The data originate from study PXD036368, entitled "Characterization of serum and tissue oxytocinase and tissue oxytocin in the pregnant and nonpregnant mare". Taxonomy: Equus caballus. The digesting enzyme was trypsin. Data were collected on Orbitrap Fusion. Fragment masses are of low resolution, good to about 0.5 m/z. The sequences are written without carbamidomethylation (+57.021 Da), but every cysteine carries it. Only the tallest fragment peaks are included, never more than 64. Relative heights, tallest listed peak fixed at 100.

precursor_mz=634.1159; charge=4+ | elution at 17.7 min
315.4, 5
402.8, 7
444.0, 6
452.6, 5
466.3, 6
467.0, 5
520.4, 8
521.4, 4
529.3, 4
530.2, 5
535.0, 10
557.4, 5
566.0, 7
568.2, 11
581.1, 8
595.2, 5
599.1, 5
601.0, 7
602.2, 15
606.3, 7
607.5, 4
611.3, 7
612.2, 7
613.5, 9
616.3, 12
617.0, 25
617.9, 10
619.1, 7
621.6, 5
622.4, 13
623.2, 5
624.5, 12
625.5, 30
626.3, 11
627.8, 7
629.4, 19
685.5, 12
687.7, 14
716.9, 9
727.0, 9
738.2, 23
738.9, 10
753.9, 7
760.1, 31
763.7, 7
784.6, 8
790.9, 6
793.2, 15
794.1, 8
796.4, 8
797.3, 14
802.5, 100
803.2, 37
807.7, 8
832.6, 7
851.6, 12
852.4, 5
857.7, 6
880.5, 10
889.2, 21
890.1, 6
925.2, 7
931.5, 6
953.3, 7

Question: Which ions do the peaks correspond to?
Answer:
mz,ion
629.4,y6
738.2,y13(2+)
851.6,y15(2+) +VQ
925.2,y16(2+) +F
716.9,y19(3+) +SLV
760.1,y20(3+) +E
685.5,b6
832.6,b7 +F
931.5,b8 +V
581.1,b10(2+) +QT
807.7,b14(2+)
889.2,b15(2+) +Y
953.3,b16(2+) +K
568.2,y15(3+) or b5-H2O
687.7,y12(2+) or y18(3+)

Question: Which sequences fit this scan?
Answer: {"KKESLVFVQTDKPIYKPGQTVK": "almost certain, 99%"}

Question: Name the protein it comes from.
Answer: Alpha-2-macroglobulin (A2M, F6RI47), residues 124 to 145.